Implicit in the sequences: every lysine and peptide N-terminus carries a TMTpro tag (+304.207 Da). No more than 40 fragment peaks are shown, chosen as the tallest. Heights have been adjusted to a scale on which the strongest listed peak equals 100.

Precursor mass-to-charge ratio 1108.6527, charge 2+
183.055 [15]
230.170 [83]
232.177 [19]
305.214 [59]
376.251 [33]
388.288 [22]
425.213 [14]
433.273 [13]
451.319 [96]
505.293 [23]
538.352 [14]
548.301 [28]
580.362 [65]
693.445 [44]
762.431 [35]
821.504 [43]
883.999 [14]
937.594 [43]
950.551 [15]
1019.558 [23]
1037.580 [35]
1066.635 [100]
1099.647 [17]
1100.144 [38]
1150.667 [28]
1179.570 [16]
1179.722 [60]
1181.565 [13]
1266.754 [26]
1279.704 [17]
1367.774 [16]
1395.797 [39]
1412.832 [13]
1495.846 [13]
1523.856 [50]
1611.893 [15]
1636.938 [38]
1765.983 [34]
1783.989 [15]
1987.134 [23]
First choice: AEKELSEQIEK
How sure: 0.99
Molecular formula: C79[13C]21H169N17[15N]6O31; Theoretical neutral mass: 2215.2881 Da; Mass error: +1.2 ppm; Intensity explained: 72%; Protein: Ezrin (Ezr, P26040); Position in protein: 361-371; Protein's organism: Mus musculus; Measured neutral mass: 2215.291 Da; Residues the ladder does not order: none
Peak assignments: y1 = 451.32 | y2 = 580.36 | y3 = 693.45 | y4 = 821.50 | y5 = 950.55 | y6 = 1037.58 | y7 = 1150.67 | y8 = 1279.70 | b1 = 376.25 | b2 = 505.29 | b3 = 937.59 | b4 = 1066.64 | b5 = 1179.72 | b6 = 1266.75 | b7 = 1395.80 | b8 = 1523.86 | b8^2 = 762.43 | b9 = 1636.94 | b10 = 1765.98 | precursor-H2O^2 = 1099.65 | precursor-NH3^2 = 1100.14 | cleaved tag = 305.21

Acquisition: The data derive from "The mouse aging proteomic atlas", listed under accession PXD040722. Origin (species): Mus musculus. Proteomic atlas of aging across eight mouse tissues (aorta, brain, heart, kidney, liver, lung, gastrocnemius muscle, abdominal skin) from male mice aged 6, 15, 24 and 30 months, with 4 biological replicates per age. Whole-tissue lysates and, for five tissues, a low-soluble protein-enriched fraction were analysed with TMT16plex labelling, so each multiplexed run combines all ages. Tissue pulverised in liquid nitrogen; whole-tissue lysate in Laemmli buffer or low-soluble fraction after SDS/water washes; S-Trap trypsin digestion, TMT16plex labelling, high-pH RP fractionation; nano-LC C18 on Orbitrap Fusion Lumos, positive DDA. Sample conditions: strain: C57BL/6J; genotype: wild type; mixed in run: ages 6, 15, 24 and 30 months. Protein digestion was performed with trypsin. Instrument of acquisition: Orbitrap Fusion Lumos.